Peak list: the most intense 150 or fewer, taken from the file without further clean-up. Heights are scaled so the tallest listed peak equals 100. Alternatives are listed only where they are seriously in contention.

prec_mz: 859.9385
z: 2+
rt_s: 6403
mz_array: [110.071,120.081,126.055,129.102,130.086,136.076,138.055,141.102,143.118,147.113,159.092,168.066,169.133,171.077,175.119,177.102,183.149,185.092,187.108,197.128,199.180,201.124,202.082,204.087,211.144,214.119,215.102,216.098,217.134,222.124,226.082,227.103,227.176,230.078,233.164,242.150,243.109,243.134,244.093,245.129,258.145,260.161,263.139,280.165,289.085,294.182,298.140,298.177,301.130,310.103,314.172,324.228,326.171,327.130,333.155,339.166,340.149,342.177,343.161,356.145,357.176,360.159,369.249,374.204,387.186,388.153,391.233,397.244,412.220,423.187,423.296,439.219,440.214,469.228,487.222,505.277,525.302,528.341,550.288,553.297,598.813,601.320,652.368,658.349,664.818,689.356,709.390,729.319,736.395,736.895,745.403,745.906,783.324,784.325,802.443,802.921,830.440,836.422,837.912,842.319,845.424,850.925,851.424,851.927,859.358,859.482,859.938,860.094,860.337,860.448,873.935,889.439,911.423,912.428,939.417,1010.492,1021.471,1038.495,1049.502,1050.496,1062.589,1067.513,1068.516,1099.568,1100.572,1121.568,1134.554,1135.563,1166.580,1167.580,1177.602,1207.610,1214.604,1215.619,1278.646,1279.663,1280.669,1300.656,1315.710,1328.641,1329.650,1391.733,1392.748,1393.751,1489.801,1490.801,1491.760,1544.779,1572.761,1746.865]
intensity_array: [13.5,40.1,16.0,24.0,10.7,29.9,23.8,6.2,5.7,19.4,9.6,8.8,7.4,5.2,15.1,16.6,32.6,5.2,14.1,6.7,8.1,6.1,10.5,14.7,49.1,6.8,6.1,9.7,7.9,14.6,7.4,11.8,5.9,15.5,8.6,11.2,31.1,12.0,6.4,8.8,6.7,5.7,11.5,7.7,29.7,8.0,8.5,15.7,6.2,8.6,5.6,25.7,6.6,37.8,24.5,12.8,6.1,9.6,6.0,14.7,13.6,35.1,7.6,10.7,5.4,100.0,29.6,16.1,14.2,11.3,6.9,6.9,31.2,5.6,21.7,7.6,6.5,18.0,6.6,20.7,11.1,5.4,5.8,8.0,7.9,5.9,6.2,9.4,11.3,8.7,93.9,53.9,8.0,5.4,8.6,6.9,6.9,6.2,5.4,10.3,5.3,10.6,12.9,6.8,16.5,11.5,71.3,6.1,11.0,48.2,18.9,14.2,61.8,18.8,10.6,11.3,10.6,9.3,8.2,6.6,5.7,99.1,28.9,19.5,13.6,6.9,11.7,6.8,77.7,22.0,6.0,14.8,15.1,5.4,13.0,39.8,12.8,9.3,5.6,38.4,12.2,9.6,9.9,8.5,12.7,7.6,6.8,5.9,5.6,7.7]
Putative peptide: NDPLLVGVPASENPFK, carrying a sodium ion in place of a proton (+21.982 Da) at an undetermined site, 90%
From protein: Guanine nucleotide-binding protein G(I)/G(S)/G(O) subunit gamma-7 (GNG7, P30671) | Location: 45-60 | Species: Bos taurus | Precursor neutral mass: 1717.862 Da
Annotation:
| m/z | ion |
|---|---|
| 120.08 | Imm-F |
| 129.10 | y1-H2O |
| 130.09 | y1-NH3 |
| 147.11 | y1 |
| 169.13 | int(VP-CO) |
| 183.15 | int(PL-CO) |
| 197.13 | int(VP) |
| 199.18 | int(LL-CO) |
| 202.08 | a2 |
| 211.14 | int(PL) |
| 217.13 | int(PF-CO) |
| 227.18 | int(LL) |
| 230.08 | b2 |
| 245.13 | int(PF) |
| 294.18 | y2 |
| 310.10 | b3-NH3 |
| 324.23 | int(PLL) |
| 326.17 | int(DPL) |
| 327.13 | b3 |
| 369.25 | int(LVGV) |
| 374.20 | y3-NH3 |
| 391.23 | y3 |
| 412.22 | a4 |
| 423.19 | b4-NH3 |
| 423.30 | int(PLLV) |
| 440.21 | b4 |
| 505.28 | y4 |
| 525.30 | a5 |
| 553.30 | b5 |
| 652.37 | b6 |
| 709.39 | b7 |
| 736.40 | y14-H2O++ |
| 736.90 | y14-H2O++ iso1 |
| 745.40 | y14++ |
| 745.91 | y14++ iso1 |
| 802.92 | y15++ |
| 851.42 | precursor-NH3++ |
| 851.93 | precursor-NH3++ iso1 |
| 859.94 | precursor++ |
| 860.45 | precursor++ iso1 |
| 911.42 | y8 |
| 912.43 | y8 iso1 |
| 1010.49 | y9 |
| 1049.50 | y10-H2O |
| 1050.50 | y10-H2O iso1 |
| 1067.51 | y10 |
| 1068.52 | y10 iso1 |
| 1166.58 | y11 |
| 1167.58 | y11 iso1 |
| 1214.60 | b12 |
| 1279.66 | y12 |
| 1280.67 | y12 iso1 |
| 1300.66 | a13 |
| 1328.64 | b13 |
| 1329.65 | b13 iso1 |
| 1392.75 | y13 |
| 1393.75 | y13 iso1 |
| 1489.80 | y14 |
| 1490.80 | y14 iso1 |
| 1544.78 | a15 |
| 1572.76 | b15 |

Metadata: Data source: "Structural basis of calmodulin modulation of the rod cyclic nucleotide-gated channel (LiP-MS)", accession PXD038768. organism=Bos taurus. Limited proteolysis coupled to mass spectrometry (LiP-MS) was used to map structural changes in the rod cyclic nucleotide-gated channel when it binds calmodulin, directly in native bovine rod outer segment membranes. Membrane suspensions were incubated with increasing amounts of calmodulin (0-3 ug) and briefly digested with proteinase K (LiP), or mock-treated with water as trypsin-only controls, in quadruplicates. Recorded for this sample: material: rod outer segment membranes. The proteins were cleaved with trypsin. Which instrument and fragmentation? Orbitrap Exploris 480 and HCD.